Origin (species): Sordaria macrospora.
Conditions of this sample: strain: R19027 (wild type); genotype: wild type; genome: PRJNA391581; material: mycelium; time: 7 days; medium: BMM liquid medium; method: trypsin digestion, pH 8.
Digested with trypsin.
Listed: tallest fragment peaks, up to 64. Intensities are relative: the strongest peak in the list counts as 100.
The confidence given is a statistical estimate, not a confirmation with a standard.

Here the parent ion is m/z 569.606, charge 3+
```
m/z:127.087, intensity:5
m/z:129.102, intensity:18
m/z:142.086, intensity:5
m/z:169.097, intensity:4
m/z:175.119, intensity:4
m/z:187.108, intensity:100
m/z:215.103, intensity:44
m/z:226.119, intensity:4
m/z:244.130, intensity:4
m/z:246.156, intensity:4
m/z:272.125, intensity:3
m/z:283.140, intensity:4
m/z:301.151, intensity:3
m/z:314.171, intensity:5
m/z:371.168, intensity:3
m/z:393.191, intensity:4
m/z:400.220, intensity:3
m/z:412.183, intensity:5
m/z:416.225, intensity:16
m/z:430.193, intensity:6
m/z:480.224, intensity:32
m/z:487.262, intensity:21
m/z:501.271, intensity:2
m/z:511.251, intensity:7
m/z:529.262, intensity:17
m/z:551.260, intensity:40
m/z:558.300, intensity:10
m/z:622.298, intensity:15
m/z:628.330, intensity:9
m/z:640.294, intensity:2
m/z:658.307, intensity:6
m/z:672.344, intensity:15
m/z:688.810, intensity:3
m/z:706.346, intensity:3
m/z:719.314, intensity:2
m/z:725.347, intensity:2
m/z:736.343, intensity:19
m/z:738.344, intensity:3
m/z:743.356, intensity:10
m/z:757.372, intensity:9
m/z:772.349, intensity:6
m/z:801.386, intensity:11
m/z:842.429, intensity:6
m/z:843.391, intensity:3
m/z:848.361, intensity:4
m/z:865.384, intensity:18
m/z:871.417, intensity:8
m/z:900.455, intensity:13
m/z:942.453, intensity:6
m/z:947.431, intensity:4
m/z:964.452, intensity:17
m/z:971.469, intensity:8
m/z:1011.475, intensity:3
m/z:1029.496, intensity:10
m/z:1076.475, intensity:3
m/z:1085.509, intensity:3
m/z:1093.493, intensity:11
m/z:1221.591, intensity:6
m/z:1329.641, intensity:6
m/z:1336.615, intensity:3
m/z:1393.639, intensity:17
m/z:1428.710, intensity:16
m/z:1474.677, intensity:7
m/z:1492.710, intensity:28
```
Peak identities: {"y1": 175.119, "a2": 187.108, "b2": 215.103, "internal DK": 244.130, "y2": 246.156, "internal VGD": 272.125, "internal GDK": 301.151, "b3": 314.171, "y3": 393.191, "internal VGDK": 400.220, "y4-CH4SO": 416.225, "internal GDKE": 430.193, "y4": 480.224, "y5-CH4SO": 487.262, "y5": 551.260, "y6-CH4SO": 558.300, "y6": 622.298, "y7-CH4SO": 672.344, "y13-NH3++": 688.810, "y7-NH3": 719.314, "b7-H2O": 725.347, "y7": 736.343, "y14-NH3++": 738.344, "b7": 743.356, "y8-CH4SO": 801.386, "b8": 842.429, "y8-NH3": 848.361, "y8": 865.384, "y9-CH4SO": 900.455, "y9-NH3": 947.431, "y9": 964.452, "b9": 971.469, "y10-CH4SO": 1029.496, "y10-NH3": 1076.475, "b10": 1085.509, "y10": 1093.493, "y11": 1221.591, "y13-CH4SO": 1329.641, "y12": 1336.615, "y13": 1393.639, "y14-CH4SO": 1428.710, "y14": 1492.710}
Best match: DVVGDKEVENAASM[Oxidation]AR, firm, 99%
Chemical formula: C68H115N21O28S
Calculated monoisotopic mass: 1705.7941 Da
Share of listed intensity explained: 80%
Cleavages seen: 14 of 15
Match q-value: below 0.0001
Protein match: Spermatogenesis-associated protein 20-like TRX domain-containing protein (SMACR_06007, A0A8S8ZDQ0)
Neutral mass: 1705.796 Da